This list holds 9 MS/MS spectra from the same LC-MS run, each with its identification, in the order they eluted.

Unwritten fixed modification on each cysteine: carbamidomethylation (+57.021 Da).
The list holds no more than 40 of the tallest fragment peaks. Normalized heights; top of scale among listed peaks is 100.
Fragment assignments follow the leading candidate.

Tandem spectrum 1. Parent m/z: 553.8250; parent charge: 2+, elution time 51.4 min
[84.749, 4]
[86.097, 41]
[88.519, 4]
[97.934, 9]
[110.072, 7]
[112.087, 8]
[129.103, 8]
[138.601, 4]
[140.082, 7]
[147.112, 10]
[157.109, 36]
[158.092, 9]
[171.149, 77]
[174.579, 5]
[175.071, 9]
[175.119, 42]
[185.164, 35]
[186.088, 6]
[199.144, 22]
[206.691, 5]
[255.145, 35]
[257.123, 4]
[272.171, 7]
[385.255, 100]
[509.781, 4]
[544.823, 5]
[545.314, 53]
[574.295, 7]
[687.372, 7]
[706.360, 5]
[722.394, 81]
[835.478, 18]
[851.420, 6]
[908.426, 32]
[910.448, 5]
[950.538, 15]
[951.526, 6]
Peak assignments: [(175.119, "y1"), (272.171, "y2"), (385.255, "y3"), (950.538, "y8"), (722.394, "b6"), (835.478, "b7"), (157.109, "y1-H2O"), (158.092, "y1-NH3"), (255.145, "y2-NH3"), (544.823, "precursor-H2O(2+)"), (545.314, "precursor-NH3(2+)"), (86.097, "L/I immonium"), (110.072, "H immonium"), (112.087, "R-NH3 immonium")]
Match: RHISLDIPR
Confidence in the match: very high
Share of listed intensity explained: 62%
Cleavages seen: 4 of 8
Neutral mass: 1105.635 Da

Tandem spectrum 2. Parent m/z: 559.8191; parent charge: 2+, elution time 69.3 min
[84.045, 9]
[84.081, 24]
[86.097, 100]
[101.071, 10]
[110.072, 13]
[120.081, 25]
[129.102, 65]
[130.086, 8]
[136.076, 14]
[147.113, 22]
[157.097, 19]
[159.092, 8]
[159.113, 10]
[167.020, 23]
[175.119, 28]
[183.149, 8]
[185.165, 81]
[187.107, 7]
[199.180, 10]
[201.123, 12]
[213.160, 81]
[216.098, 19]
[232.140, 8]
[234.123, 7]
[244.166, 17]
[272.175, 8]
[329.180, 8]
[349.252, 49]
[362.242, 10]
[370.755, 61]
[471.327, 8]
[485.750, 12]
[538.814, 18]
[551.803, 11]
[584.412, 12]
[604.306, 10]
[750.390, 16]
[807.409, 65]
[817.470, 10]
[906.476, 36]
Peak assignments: [(175.119, "y1"), (232.140, "y2"), (750.390, "y8"), (807.409, "y9"), (906.476, "y10"), (213.160, "b2"), (185.165, "a2"), (129.102, "internal VG-CO"), (157.097, "internal VG"), (216.098, "internal GGT"), (86.097, "L/I immonium"), (120.081, "F immonium")]
Match: VLVGGGTGFVGR
Confidence in the match: high
Share of listed intensity explained: 57%
Cleavages seen: 5 of 11
Neutral mass: 1117.624 Da

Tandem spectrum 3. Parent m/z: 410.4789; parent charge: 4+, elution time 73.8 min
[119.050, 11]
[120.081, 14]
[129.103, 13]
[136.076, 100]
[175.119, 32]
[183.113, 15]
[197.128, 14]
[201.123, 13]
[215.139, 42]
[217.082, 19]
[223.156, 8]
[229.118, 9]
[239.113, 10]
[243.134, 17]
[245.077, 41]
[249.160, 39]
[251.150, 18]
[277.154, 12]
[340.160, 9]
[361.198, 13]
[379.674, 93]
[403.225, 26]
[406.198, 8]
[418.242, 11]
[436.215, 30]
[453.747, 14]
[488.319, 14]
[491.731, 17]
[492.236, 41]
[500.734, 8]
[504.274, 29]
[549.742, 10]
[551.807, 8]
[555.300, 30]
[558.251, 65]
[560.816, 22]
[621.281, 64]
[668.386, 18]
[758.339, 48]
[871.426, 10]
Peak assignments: [(175.119, "y1"), (418.242, "y4"), (555.300, "y5"), (668.386, "y6"), (403.225, "y7(2+)"), (453.747, "y8(2+)"), (504.274, "y9(2+)"), (560.816, "y10(2+)"), (277.154, "b2"), (406.198, "b3"), (551.807, "y10-H2O(2+)"), (249.160, "a2"), (340.160, "internal TTH"), (136.076, "Y immonium")]
Match: YLEIITTHLHTAAR
Confidence in the match: very high
Share of listed intensity explained: 35%
Cleavages seen: 10 of 13
Neutral mass: 1637.886 Da

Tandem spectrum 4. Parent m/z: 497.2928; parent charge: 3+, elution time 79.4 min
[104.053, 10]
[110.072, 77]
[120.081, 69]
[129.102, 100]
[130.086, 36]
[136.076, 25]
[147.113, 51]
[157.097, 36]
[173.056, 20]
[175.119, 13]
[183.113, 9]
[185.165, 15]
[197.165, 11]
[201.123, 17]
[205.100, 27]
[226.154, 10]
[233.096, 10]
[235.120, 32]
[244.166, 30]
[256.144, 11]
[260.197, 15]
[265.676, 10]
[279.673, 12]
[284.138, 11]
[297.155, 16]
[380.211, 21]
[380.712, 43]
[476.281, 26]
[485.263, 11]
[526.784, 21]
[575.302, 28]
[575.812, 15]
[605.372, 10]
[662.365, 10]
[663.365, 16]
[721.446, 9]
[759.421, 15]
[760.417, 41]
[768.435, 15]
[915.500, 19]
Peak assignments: [(147.113, "y1"), (260.197, "y2"), (605.372, "y5"), (768.435, "y6"), (915.500, "y7"), (526.784, "y8(2+)"), (129.102, "y1-H2O"), (130.086, "y1-NH3"), (279.673, "b5-NH3(2+)"), (485.263, "b8-NH3(2+)"), (205.100, "internal TM-CO"), (233.096, "internal TM"), (235.120, "internal PH"), (104.053, "M immonium"), (110.072, "H immonium"), (120.081, "F immonium"), (136.076, "Y immonium")]
Match: KLVPHFYTMLLK
Confidence in the match: very high
Share of listed intensity explained: 55%
Cleavages seen: 6 of 11
Neutral mass: 1488.857 Da

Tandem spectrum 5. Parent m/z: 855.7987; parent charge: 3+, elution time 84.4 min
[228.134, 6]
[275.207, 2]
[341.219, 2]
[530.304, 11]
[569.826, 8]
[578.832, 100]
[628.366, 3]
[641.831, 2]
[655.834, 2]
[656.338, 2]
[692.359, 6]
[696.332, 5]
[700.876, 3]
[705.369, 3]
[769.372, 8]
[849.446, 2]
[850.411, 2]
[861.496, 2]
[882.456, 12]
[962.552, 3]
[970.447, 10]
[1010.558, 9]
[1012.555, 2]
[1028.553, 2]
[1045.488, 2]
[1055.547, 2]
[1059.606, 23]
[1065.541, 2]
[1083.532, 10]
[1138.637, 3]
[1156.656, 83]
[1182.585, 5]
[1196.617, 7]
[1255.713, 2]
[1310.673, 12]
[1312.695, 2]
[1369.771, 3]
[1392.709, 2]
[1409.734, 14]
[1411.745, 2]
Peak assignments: [(275.207, "y2"), (861.496, "y8"), (962.552, "y9"), (1059.606, "y10"), (530.304, "y10(2+)"), (1156.656, "y11"), (578.832, "y11(2+)"), (1255.713, "y12"), (628.366, "y12(2+)"), (1369.771, "y13"), (692.359, "b6"), (970.447, "b8"), (1083.532, "b9"), (1196.617, "b10"), (1310.673, "b11"), (655.834, "b11(2+)"), (1409.734, "b12"), (705.369, "b12(2+)"), (1138.637, "y11-H2O"), (569.826, "y11-H2O(2+)"), (1392.709, "b12-NH3"), (1055.547, "a9"), (228.134, "internal LN"), (341.219, "internal ILN"), (656.338, "b11(2+)+i")]
Match: VKETAYYDILNVPPTATATEIKK
Confidence in the match: high
Share of listed intensity explained: 85%
Cleavages seen: 10 of 22
Neutral mass: 2564.374 Da

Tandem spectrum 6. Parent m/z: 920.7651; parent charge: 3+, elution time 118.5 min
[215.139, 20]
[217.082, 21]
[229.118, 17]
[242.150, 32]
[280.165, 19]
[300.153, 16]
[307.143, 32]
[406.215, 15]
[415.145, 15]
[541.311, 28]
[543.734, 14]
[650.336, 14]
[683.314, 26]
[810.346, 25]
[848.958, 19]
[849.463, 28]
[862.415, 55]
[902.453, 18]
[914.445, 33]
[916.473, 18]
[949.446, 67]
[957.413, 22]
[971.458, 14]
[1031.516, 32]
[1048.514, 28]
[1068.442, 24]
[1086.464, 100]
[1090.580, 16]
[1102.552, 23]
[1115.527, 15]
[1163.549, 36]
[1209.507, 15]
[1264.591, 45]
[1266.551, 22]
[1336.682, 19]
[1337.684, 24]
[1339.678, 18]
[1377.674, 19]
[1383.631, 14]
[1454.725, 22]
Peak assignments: [(307.143, "y2"), (406.215, "y3"), (650.336, "y5"), (862.415, "y7"), (949.446, "y8"), (1048.514, "y9"), (1163.549, "y10"), (1264.591, "y11"), (1377.674, "y12"), (902.453, "y16(2+)"), (810.346, "b7"), (957.413, "b8"), (1086.464, "b9"), (543.734, "b9(2+)"), (1383.631, "b12"), (1068.442, "b9-H2O"), (1266.551, "b11-H2O"), (683.314, "b12-H2O(2+)"), (215.139, "internal LT"), (217.082, "internal TD")]
Match: HPQGENFFEPTVLTDVSPDMLVCK
Confidence in the match: high
Share of listed intensity explained: 59%
Cleavages seen: 12 of 23
Neutral mass: 2759.273 Da

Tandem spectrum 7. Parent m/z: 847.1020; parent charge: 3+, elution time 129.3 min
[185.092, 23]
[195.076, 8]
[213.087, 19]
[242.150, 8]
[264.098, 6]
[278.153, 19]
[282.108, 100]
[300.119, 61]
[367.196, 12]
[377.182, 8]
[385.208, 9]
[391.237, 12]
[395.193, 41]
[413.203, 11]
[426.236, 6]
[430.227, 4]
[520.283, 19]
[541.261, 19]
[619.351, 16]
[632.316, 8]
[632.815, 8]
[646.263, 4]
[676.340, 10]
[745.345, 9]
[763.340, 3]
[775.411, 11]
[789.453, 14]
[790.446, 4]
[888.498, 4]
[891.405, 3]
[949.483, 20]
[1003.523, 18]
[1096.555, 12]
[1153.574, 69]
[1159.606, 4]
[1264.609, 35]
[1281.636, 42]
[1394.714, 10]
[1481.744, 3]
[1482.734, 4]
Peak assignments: [(676.340, "y5"), (775.411, "y6"), (888.498, "y7"), (1003.523, "y8"), (1159.606, "y10"), (242.150, "b2")]
Match: LQVEHPITEMTTGVDIVEQMIR
Confidence in the match: high
Share of listed intensity explained: 8%
Cleavages seen: 6 of 21
Neutral mass: 2538.284 Da
Probable co-eluting peptide: DPSIQGFCGIVEIMK, charge 2, m/z 847.42; its peaks: b2 213.087, y2 278.153, b3 300.119, y3 391.237, b4 413.203, y4 520.283, b5 541.261, y5 619.351, b7 745.345, y7 789.453, y8 949.483, y9 1096.555, y10 1153.574, y11 1281.636, y12 1394.714, y13 1481.744

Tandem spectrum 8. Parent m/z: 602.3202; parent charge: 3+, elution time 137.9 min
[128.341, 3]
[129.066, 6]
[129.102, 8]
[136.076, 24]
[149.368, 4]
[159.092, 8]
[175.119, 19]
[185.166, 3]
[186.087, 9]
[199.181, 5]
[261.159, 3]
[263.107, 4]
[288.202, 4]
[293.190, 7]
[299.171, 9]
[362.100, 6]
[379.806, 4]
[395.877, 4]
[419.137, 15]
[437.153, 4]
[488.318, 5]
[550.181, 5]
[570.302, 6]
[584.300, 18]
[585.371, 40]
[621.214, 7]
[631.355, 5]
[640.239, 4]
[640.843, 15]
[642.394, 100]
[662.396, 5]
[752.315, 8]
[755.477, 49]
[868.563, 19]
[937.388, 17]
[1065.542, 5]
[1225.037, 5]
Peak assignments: [(175.119, "y1"), (288.202, "y2"), (488.318, "y4"), (585.371, "y5"), (293.190, "y5(2+)"), (642.394, "y6"), (755.477, "y7"), (868.563, "y8"), (437.153, "b3"), (752.315, "b6"), (937.388, "b8"), (419.137, "b3-H2O"), (550.181, "b4-H2O"), (621.214, "b5-H2O"), (186.087, "internal GQ"), (299.171, "internal LGQ")]
Match: ECFMALGQLLGPSILR
Confidence in the match: very high
Share of listed intensity explained: 69%
Cleavages seen: 9 of 15
Neutral mass: 1803.939 Da

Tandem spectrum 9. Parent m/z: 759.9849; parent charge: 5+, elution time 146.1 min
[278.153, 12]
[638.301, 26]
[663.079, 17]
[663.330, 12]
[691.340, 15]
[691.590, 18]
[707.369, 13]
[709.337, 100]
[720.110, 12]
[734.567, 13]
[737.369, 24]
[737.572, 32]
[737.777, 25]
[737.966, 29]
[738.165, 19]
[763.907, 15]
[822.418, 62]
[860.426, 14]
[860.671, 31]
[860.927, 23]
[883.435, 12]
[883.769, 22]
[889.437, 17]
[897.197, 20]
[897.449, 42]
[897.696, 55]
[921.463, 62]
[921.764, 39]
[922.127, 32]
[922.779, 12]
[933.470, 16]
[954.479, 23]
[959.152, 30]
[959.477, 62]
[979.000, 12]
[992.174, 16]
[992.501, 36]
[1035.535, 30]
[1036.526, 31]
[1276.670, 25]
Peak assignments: [(278.153, "y2"), (638.301, "y5"), (709.337, "y6"), (822.418, "y7"), (1035.535, "y9"), (1276.670, "y12"), (707.369, "y13(2+)"), (763.907, "y14(2+)"), (979.000, "y18(2+)"), (1036.526, "y19(2+)"), (691.340, "y19(3+)"), (737.369, "y34(5+)"), (883.435, "b25(3+)"), (959.152, "b27(3+)"), (992.174, "b28(3+)"), (737.572, "y34(5+)+i"), (737.777, "y34(5+)+2i"), (883.769, "b25(3+)+i"), (992.501, "b28(3+)+i")]
Match: LPFTSNPNKFEGLAAHDAMVELHGALNVIACSLMK
Confidence in the match: high
Share of listed intensity explained: 49%
Cleavages seen: 13 of 34
Neutral mass: 3794.888 Da

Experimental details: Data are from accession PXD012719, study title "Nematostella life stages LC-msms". Sample from Nematostella vectensis. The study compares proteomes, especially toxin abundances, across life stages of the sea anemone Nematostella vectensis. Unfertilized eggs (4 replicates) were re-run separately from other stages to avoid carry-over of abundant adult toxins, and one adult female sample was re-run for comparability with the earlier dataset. Cleaved with trypsin. The instrument was Q Exactive, and the fragmentation method was HCD.